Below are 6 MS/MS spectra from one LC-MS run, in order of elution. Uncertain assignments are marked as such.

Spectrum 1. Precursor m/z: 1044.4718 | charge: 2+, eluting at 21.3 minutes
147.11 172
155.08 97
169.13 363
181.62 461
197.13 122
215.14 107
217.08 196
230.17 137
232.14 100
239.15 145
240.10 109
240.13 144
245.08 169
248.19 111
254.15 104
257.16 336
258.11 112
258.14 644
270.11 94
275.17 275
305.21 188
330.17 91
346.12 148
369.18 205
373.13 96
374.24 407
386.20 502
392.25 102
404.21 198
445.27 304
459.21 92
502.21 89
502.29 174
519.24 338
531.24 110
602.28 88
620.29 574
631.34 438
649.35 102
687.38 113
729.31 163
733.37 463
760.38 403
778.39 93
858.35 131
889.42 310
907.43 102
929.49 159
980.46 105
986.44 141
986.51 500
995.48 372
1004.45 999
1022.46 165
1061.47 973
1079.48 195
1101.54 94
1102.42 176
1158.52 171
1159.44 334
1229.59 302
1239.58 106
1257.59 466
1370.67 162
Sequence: [+42.0106]-GTGDFIC[+57.0215]ISM[+15.9949]TGGAPWGFR
Assignment confidence: 0.30
Annotated peaks:
mz,ion
240.10,b3-H2O
258.11,b3
373.13,b4
733.37,y6
986.44,y18-NH3²⁺

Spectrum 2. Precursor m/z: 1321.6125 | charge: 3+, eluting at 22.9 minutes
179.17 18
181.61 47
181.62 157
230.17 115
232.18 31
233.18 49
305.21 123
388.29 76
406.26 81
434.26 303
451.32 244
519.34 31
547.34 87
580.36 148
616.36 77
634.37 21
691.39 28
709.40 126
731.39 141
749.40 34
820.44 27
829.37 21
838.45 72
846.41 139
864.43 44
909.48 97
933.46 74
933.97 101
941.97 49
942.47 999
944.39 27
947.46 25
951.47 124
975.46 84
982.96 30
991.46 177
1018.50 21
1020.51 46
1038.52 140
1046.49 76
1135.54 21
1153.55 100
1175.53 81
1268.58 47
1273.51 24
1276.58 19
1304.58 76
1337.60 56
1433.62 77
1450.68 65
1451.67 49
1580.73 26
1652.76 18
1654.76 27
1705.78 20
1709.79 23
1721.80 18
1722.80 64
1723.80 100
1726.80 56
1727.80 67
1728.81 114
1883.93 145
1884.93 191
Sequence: no confident match

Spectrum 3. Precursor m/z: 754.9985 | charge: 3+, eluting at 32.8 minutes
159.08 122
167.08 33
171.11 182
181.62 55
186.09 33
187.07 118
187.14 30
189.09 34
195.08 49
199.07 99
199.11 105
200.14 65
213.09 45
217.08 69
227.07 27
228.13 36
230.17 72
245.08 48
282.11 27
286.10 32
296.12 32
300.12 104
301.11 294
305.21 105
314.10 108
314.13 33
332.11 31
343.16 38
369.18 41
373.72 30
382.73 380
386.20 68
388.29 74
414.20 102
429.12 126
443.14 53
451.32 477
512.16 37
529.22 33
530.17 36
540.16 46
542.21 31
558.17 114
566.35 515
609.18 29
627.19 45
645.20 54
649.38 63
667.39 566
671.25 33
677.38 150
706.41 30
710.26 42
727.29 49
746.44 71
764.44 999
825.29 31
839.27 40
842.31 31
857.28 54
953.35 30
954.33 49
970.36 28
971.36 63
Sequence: unidentified

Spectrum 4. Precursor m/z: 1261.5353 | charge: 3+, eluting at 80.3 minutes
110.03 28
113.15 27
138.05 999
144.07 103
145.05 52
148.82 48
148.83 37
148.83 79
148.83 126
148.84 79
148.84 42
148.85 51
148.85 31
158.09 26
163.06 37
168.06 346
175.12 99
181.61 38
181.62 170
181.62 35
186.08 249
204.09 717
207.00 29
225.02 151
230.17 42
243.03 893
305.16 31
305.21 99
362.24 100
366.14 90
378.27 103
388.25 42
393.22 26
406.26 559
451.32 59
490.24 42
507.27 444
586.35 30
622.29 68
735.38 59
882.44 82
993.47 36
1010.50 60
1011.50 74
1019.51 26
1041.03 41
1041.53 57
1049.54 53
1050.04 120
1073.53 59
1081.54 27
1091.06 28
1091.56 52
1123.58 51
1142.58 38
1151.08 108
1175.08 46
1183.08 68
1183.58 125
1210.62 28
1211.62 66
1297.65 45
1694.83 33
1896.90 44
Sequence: unknown

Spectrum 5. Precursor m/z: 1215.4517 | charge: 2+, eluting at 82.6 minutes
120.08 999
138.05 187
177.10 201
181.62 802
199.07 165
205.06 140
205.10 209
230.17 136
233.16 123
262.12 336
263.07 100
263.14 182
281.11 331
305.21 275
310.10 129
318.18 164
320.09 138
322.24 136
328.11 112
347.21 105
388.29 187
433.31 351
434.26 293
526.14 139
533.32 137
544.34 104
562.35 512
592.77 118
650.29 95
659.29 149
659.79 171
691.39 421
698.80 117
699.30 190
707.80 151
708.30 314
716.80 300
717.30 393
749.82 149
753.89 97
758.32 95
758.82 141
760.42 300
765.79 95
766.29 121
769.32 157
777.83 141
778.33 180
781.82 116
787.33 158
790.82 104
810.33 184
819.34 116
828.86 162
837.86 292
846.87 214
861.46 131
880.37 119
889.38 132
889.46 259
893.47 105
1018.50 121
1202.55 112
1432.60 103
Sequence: no reliable match

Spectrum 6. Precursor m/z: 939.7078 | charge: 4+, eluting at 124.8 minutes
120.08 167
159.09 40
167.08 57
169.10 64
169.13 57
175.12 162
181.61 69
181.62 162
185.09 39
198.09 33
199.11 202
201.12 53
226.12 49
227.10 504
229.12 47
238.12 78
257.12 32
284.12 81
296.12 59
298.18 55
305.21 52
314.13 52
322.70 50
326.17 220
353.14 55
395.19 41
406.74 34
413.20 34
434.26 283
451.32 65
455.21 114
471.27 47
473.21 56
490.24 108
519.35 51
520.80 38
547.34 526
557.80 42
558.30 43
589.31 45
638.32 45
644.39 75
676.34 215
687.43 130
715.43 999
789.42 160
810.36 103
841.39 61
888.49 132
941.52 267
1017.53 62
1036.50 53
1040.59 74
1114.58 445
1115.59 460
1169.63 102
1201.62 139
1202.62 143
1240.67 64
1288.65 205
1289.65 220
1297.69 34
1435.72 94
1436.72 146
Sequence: no peptide assigned

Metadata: Organism: Homo sapiens. Proteins were subjected to digestion with trypsin. MS instrument: Orbitrap Eclipse | fragmentation: HCD.